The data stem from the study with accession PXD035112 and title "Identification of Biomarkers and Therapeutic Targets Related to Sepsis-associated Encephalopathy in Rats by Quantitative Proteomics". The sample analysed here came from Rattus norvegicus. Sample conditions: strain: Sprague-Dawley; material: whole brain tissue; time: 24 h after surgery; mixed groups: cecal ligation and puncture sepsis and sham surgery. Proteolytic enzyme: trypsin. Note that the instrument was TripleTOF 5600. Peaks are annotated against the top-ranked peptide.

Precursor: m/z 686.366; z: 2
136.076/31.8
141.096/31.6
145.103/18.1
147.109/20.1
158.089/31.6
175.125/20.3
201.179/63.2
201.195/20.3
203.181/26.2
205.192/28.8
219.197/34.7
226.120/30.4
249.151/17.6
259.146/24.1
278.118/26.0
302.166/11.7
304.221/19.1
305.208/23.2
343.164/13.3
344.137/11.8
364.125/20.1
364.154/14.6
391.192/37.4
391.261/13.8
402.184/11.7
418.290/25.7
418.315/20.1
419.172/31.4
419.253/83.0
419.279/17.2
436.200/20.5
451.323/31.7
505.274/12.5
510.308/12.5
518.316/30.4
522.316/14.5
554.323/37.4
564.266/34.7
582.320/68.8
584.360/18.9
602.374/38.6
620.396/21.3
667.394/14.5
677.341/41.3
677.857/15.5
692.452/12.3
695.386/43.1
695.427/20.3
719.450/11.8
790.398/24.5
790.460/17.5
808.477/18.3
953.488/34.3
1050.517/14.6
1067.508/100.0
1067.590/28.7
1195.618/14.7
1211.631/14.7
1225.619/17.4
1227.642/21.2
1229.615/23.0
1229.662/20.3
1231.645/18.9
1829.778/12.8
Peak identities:
mz,ion
419.253,b1
582.320,b2
677.341,y5
554.323,a2
564.266,y4
953.488,y7
136.076,imm. Y
419.172,y3-NH3
436.200,y3
808.477,b4
677.857,precursor-NH3^2
391.261,a1
402.184,LQC[Carbamidomethyl] internal
Putative peptide: [iTRAQ8plex]-NYLLQC[Carbamidomethyl]TR
Probability: 99%
PTMs: an iTRAQ 8-plex tag on the N-terminus and carbamidomethylation on C6
Molecular formula: C52[13C]7H98N17[15N]O17S
Calculated mass: 1370.7283 Da
Matched intensity: 27%
Cleavages seen: 5 of 7
Measured neutral mass: 1370.717 Da
Stretches of unproven order: C6-R8